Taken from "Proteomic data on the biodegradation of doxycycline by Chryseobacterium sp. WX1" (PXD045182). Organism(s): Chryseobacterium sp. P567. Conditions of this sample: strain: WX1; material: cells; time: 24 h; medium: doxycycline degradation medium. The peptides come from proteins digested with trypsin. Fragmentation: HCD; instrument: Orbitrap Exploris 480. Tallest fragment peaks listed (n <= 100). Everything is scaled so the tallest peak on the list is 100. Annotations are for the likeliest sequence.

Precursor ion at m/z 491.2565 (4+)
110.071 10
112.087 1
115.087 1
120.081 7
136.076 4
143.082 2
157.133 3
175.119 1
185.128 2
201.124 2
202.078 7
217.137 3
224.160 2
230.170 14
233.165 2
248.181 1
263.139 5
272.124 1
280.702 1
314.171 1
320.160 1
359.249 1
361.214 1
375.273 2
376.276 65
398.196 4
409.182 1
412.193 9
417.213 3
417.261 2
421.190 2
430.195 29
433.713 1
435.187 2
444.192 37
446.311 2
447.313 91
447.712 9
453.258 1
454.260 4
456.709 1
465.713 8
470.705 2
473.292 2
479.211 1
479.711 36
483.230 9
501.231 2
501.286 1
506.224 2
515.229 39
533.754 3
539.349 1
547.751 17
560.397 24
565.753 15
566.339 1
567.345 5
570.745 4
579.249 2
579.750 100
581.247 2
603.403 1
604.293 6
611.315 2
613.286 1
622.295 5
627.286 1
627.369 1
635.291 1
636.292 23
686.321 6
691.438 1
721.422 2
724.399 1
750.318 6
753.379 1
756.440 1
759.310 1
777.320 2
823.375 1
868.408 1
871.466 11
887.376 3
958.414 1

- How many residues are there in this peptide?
  Number of residues: 13.

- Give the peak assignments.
  376.276 (y1 +K(tmt)), 447.313 (y2 +A), 224.160 (y2(2+)), 560.397 (y3 +I), 280.702 (y3(2+)), 691.438 (y4 +M), 635.291 (b3 +(tmt)-EEM(ox)), 750.318 (b4 +D), 887.376 (b5 +H), 444.192 (b5(2+)), 958.414 (b6 +A), 479.711 (b6(2+)), 515.229 (b7(2+) +A), 579.750 (b8(2+) +E), 636.292 (b9(2+) +L), 359.249 (y1-NH3), 686.321 (b4-CH4SO), 823.375 (b5-CH4SO), 435.187 (b5-H2O(2+)), 470.705 (b6-H2O(2+)), 506.224 (b7-H2O(2+)), 570.745 (b8-H2O(2+)), 627.286 (b9-H2O(2+)), 115.087 (int. AA-CO), 143.082 (int. AA), 157.133 (int. IA-CO), 185.128 (int. IA), 272.124 (int. AAE), 314.171 (int. AEL), 409.182 (int. HAAE), 110.071 (immonium H), 230.170 (intact tag)

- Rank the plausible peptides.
  (tmt)-EEM(ox)DHAAELMIAK(tmt) (99%)

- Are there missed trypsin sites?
  None present.